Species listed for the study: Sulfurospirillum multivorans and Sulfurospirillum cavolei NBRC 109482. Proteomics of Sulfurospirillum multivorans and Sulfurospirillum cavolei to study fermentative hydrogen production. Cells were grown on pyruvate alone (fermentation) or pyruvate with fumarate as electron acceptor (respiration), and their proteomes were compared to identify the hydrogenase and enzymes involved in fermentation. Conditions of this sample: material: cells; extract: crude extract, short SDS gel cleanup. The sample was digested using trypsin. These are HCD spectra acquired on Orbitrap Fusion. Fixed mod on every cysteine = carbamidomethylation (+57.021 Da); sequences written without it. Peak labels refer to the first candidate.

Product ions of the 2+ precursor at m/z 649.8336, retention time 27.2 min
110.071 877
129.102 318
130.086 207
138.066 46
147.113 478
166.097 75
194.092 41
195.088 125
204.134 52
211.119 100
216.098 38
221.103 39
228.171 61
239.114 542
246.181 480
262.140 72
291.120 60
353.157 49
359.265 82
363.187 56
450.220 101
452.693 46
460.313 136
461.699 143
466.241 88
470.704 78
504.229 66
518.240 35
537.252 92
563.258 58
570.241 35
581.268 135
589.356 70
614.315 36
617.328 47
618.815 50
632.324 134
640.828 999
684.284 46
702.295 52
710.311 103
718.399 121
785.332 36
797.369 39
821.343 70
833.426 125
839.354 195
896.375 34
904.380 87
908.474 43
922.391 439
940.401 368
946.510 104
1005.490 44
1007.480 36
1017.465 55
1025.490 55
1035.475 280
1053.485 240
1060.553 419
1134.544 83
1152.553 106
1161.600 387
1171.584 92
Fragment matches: H immonium = 110.071; y1-H2O = 129.102; y1-NH3 = 130.086; y1 = 147.113; a2 = 211.119; int(TN) = 216.098; b2-H2O = 221.103; y2-H2O = 228.171; b2 = 239.114; y2 = 246.181; b3 = 353.157; y3 = 359.265; y4 = 460.313; b8-H2O^2+ = 461.699; b4 = 466.241; b8^2+ = 470.704; b9-H2O^2+ = 518.240; b5-H2O = 563.258; b5 = 581.268; y5 = 589.356; precursor-H2O^2+ = 640.828; b6 = 710.311; y6 = 718.399; b7-H2O = 821.343; y7 = 833.426; b7 = 839.354; b8-H2O = 922.391; b8 = 940.401; y8 = 946.510; a9 = 1025.490; b9-H2O = 1035.475; b9 = 1053.485; y9 = 1060.553; b10-H2O = 1134.544; b10 = 1152.553; y10 = 1161.600
Candidate: HTNLDEETIVK 99%
Monoisotopic mass: 1297.6514 Da
Precursor error: +1.0 ppm
Intensity explained: 83%
Protein: ATP-dependent protease subunit HslV (hslV, A0AA86DY32)
Protein's organism: Sulfurospirillum multivorans
Neutral mass: 1297.653 Da
Residues whose order the peaks leave open: none